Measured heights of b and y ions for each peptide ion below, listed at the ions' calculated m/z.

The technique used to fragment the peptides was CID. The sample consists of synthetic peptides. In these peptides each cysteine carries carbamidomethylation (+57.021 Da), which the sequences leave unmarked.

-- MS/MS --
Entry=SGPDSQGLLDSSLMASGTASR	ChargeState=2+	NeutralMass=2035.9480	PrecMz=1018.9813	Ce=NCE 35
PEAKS
491.257;250 y5,572.231;100 b6,578.289;500 y6,649.326;699 y7
742.337;200 b8,780.367;649 y8,840.915;200 y17(2+),855.421;300 b9
893.451;300 y9,946.955;949 y19(2+),970.448;450 b10,975.465;150 y20(2+)
980.483;350 y10,1057.480;100 b11,1067.515;799 y11,1144.512;100 b12
1182.542;999 y12,1257.596;150 b13,1295.626;949 y13,1388.636;200 b14
1408.710;200 y14,1459.673;200 b15,1465.732;699 y15,1546.705;100 b16
1593.790;100 y16,1680.822;100 y17,1862.844;100 b20

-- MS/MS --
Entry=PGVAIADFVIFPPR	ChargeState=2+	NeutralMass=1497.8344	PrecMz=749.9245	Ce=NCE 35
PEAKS
254.150;140 b3,272.172;20 y2,325.187;220 b4,369.224;949 y3
438.271;230 b5,495.774;10 y8(2+),509.308;150 b6,516.293;559 y4
531.293;20 y9(2+),587.835;30 y10(2+),623.353;20 y11(2+),624.335;270 b7
629.377;360 y5,672.887;30 y12(2+),701.398;40 y13(2+),728.445;360 y6
771.404;100 b8,870.472;250 b9,875.514;420 y7,983.556;390 b10
990.541;470 y8,1061.578;999 y9,1130.625;799 b11,1174.662;340 y10
1227.677;30 b12,1245.699;210 y11,1324.730;20 b13,1344.767;20 y12
1401.789;20 y13

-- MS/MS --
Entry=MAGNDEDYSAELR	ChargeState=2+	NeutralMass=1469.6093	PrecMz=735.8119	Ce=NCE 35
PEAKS
260.106;30 b3,288.203;300 y2,374.149;80 b4,417.246;290 y3
427.206;30 y7(2+),488.283;390 y4,489.176;320 b5,491.727;10 y8(2+)
549.241;30 y9(2+),575.315;999 y5,606.262;50 y10(2+),618.219;100 b6
634.773;400 y11(2+),670.292;549 y12(2+),738.378;50 y6,853.405;869 y7
896.309;150 b8,982.448;679 y8,983.341;190 b9,1054.378;80 b10
1097.475;470 y9,1183.421;140 b11,1211.517;170 y10,1268.539;500 y11
1296.505;90 b12,1339.576;70 y12